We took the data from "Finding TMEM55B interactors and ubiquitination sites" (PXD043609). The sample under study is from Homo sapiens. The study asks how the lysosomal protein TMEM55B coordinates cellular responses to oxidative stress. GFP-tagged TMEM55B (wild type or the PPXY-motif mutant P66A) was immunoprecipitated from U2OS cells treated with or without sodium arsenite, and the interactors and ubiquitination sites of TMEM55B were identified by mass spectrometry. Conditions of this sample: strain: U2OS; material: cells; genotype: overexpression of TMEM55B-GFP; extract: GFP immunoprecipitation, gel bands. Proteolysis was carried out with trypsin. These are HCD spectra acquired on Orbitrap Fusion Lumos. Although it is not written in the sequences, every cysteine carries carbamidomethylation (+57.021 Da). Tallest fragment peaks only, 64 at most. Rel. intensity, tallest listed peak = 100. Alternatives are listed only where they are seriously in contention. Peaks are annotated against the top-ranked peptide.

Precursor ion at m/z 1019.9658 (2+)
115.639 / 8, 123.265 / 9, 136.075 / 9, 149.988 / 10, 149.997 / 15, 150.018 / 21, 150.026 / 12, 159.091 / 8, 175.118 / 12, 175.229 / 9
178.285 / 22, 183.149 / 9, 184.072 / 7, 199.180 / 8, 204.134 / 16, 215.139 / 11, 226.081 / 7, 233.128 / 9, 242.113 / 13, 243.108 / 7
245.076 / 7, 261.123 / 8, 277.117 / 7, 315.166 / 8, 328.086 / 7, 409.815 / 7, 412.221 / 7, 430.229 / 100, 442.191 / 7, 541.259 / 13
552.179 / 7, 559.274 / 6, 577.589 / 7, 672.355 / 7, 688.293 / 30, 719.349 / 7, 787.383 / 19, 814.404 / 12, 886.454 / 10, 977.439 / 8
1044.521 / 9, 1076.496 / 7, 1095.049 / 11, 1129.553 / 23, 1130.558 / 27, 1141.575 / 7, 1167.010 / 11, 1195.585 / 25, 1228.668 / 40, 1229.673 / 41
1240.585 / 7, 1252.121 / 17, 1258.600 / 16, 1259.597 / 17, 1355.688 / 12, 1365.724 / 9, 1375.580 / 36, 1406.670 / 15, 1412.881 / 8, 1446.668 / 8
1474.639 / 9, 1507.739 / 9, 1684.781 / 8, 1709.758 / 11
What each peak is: 204.134 [y(2)] | 430.229 [y(4)] | 559.274 [y(5)] | 672.355 [y(6)] | 787.383 [y(7)] | 886.454 [y(8)] | 1129.553 [y(10)] | 1258.600 [y(11)] | 315.166 [y(3)-H2O] | 412.221 [y(4)-H2O] | 541.259 [y(5)-H2O] | 1240.585 [y(11)-H2O] | 242.113 [b(3)-H2O] | 159.091 [imm. W] | 1130.558 [y(10) 13C] | 1259.597 [y(11) 13C]
Interpretation: TTGASDTFEGWVDLEPEGK [fairly high]
Modified residues: none
Elemental formula: C89H131N21O34
Precursor error: +0.2 ppm
Matched intensity: 33%
Bond coverage: 8 of 18
Protein match: Protein kinase C eta type (PRKCH, P24723)
Location: 111-129
Order taken from the database: T1-F8, G10-W11, P16-E17, G18-K19